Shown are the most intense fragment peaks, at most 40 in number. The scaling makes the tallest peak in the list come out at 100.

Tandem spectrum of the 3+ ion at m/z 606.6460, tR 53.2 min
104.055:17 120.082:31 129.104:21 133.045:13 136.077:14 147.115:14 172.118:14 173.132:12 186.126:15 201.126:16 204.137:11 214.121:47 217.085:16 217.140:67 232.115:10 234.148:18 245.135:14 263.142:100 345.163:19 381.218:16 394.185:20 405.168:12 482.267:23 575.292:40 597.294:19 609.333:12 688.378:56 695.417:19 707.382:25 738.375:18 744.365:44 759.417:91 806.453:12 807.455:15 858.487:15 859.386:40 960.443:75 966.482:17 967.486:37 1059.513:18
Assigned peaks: y1 = 147.115, y2 = 234.148, y3 = 381.218, y4 = 482.267, y5 = 597.294, y6 = 744.365, y7 = 859.386, y8 = 960.443, y9 = 1059.513, b5 = 575.292, b6 = 688.378, b7 = 759.417, b8 = 858.487, y1-H2O = 129.104, b7-CH4SO = 695.417, int(VT-CO) = 173.132, int(VT) = 201.126, int(TD) = 217.085, imm M = 104.055, imm F = 120.082
Best hit: KM[Oxidation]LADIAVTDFDTFSK (prob. 0.99)
Molecular formula: C81H128N18O27S | Calculated mass: 1816.8917 Da | Intensity explained: 55% | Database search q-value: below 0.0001

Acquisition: Recorded for this sample: material: bacterial cells; medium: meat simulation medium; time: exponential growth phase. Peptides were generated by digestion with trypsin. Which instrument and fragmentation? Q Exactive HF-X and HCD.